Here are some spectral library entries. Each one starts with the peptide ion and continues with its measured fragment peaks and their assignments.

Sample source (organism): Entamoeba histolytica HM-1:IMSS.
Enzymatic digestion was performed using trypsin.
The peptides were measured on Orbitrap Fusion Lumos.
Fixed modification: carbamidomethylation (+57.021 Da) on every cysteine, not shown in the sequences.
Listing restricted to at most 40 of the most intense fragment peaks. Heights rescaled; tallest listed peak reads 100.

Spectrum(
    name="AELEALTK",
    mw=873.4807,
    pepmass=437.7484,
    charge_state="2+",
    data=[
    (101.0709,5),
    (102.0548,16,"imm. E"),
    (110.0711,5),
    (120.0806,26),
    (129.1021,21,"y1-H2O"),
    (130.0650,4),
    (130.0861,7,"y1-NH3"),
    (136.0756,11),
    (143.1178,100),
    (147.1127,16,"y1"),
    (155.0815,7),
    (171.1127,16),
    (173.0919,31,"a2"),
    (175.1189,9),
    (201.0870,19,"b2"),
    (215.1391,5),
    (221.1447,5),
    (243.1342,4),
    (244.2131,24),
    (248.1604,11,"y2"),
    (257.1609,8),
    (258.1447,17),
    (275.1714,14),
    (298.1182,7),
    (300.2028,19),
    (314.1706,7,"b3"),
    (322.1872,22),
    (345.5179,4),
    (390.1981,12),
    (397.2927,4),
    (413.1457,7),
    (424.7405,4),
    (432.2818,8,"y4"),
    (517.7740,4),
    (561.3234,10,"y5"),
    (576.2775,13),
    (674.4070,23,"y6"),
    (687.3085,11),
    (705.3189,27),
    (803.4496,4,"y7")
]
)
Estimated confidence: 99%

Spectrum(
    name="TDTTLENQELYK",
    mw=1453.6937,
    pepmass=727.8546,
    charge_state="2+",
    data=[
    (157.0971,8),
    (171.0765,24),
    (175.1190,18),
    (185.0922,23,"internal TT-H2O"),
    (187.1442,16,"internal TL-CO"),
    (189.0870,29,"a2"),
    (203.1029,13,"internal TT"),
    (215.1391,19,"internal TL"),
    (217.0820,89,"b2"),
    (243.1345,10,"internal LE"),
    (244.2130,30),
    (249.1596,26),
    (282.1079,9),
    (298.1768,8),
    (300.1193,26,"b3-H2O"),
    (300.2027,17),
    (310.1765,33,"y2"),
    (318.1291,19,"b3"),
    (372.1521,13,"internal ENQ"),
    (383.1567,18),
    (401.1650,35,"b4-H2O"),
    (423.2601,15,"y3"),
    (485.2345,8,"internal LENQ"),
    (496.2408,7),
    (514.2516,8,"b5-H2O"),
    (552.3043,11,"y4"),
    (601.8072,11),
    (614.2782,13),
    (680.3596,11,"y5"),
    (701.3357,7),
    (794.4031,41,"y6"),
    (846.4394,11),
    (847.4395,11),
    (890.4788,13),
    (905.4302,12,"y7-H2O"),
    (923.4456,100,"y7"),
    (1036.5298,70,"y8"),
    (1137.5753,41,"y9"),
    (1177.5515,8),
    (1238.6263,23,"y10")
]
)
Estimated confidence: 99%

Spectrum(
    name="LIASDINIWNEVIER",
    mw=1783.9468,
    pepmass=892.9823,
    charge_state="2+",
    data=[
    (175.1189,29,"y1"),
    (183.1490,8),
    (187.1443,10),
    (197.1283,10),
    (199.1078,11),
    (199.1806,96,"a2"),
    (201.1236,15,"internal DI-CO"),
    (215.1393,16,"internal IE-CO"),
    (227.1027,16),
    (227.1755,62,"b2"),
    (228.1343,15,"internal IN"),
    (229.1182,8,"internal DI"),
    (243.1338,14,"internal IE"),
    (244.2133,100),
    (253.1296,28),
    (256.0927,10,"internal ASD-H2O"),
    (274.1039,11,"internal ASD"),
    (298.2121,12,"b3"),
    (300.2031,60),
    (304.1615,11,"y2"),
    (314.2192,12),
    (340.1963,8),
    (387.1876,15,"internal IASD"),
    (417.2458,13,"y3"),
    (482.2612,9,"b5-H2O"),
    (500.2725,18,"b5"),
    (516.3155,10,"y4"),
    (528.2689,8),
    (614.3137,11),
    (645.3585,8,"y5"),
    (759.4014,25,"y6"),
    (945.4779,86,"y7"),
    (1058.5614,28,"y8"),
    (1155.5830,9,"y9-NH3"),
    (1172.6052,66,"y9"),
    (1179.5674,10),
    (1285.6901,26,"y10"),
    (1400.7172,21,"y11"),
    (1487.7487,33,"y12"),
    (1558.7867,55,"y13")
]
)
Estimated confidence: 99%

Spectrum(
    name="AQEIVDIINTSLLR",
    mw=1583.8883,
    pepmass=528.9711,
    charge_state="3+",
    data=[
    (165.0915,20),
    (175.1191,27,"y1"),
    (181.0836,24),
    (183.0631,17),
    (183.0759,21,"b2-NH3"),
    (195.0436,18),
    (195.0991,32),
    (200.1026,27,"b2"),
    (201.1234,16),
    (209.0787,60),
    (211.0947,25),
    (215.1916,18),
    (225.3357,18),
    (243.1332,21),
    (255.1208,41),
    (267.1203,29),
    (278.9974,19),
    (283.1160,20),
    (288.2028,18,"y2"),
    (296.2135,15),
    (297.1316,18),
    (325.1631,22),
    (329.1462,24,"b3"),
    (355.1369,20),
    (397.1441,17),
    (488.3191,31,"y4"),
    (509.7673,16),
    (512.3189,23),
    (527.2108,20),
    (589.3686,35,"y5"),
    (656.3215,19,"b6"),
    (703.4076,100,"y6"),
    (898.2439,19)
]
)
Estimated confidence: 99%

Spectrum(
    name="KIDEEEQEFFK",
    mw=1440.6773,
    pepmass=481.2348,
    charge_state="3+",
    data=[
    (154.0975,12),
    (171.0921,12),
    (173.1282,14),
    (175.1188,41),
    (182.0926,13),
    (185.1648,15),
    (197.1287,16),
    (199.1806,19),
    (241.0820,16),
    (242.1501,17),
    (244.1656,43),
    (244.2132,100),
    (245.0768,13),
    (249.1227,12),
    (277.1183,16),
    (294.1475,12),
    (294.1813,55,"y2"),
    (300.2033,40),
    (312.1555,21),
    (357.2135,23,"b3"),
    (441.2507,36,"y3"),
    (458.2623,15,"a4"),
    (464.9079,12),
    (468.2455,12,"b4-H2O"),
    (473.2613,68),
    (486.2569,20,"b4"),
    (488.3192,41),
    (552.2837,15,"y4-H2O"),
    (553.3701,17),
    (570.2924,38,"y4"),
    (587.3023,12,"a5"),
    (597.2851,12,"b5-H2O"),
    (615.2972,26,"b5"),
    (617.3612,32),
    (681.3237,32,"y5-NH3"),
    (698.3507,18,"y5"),
    (744.3382,14,"b6"),
    (764.4308,44),
    (792.3480,12),
    (817.3665,22)
]
)
Estimated confidence: 99%

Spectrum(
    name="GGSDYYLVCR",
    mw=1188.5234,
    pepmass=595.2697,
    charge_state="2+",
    data=[
    (129.1022,19),
    (130.0862,8),
    (136.0757,56,"imm. Y"),
    (147.1127,13),
    (157.0607,6),
    (175.1190,19,"y1"),
    (184.0716,7,"b3-H2O"),
    (201.1236,10),
    (202.0824,12,"b3"),
    (203.0672,7,"internal SD"),
    (216.0977,5),
    (233.0921,5),
    (242.0773,5),
    (244.2133,31),
    (251.1025,9,"internal DY-CO"),
    (262.1399,11),
    (279.0976,5,"internal DY"),
    (299.0986,17,"b4-H2O"),
    (299.1384,7),
    (300.2029,22),
    (317.1091,14,"b4"),
    (318.1242,9,"y2-NH3"),
    (320.1245,7),
    (335.1497,25,"y2"),
    (355.0702,5),
    (357.0675,6),
    (362.2223,5),
    (377.1684,5),
    (434.1679,8),
    (434.2183,38,"y3"),
    (435.1496,11),
    (452.1779,9,"a5"),
    (462.1627,7,"b5-H2O"),
    (480.1730,7,"b5"),
    (547.3020,73,"y4"),
    (685.3625,13),
    (710.3650,100,"y5"),
    (873.4280,47,"y6"),
    (927.5256,5),
    (988.4545,17,"y7")
]
)
Estimated confidence: 99%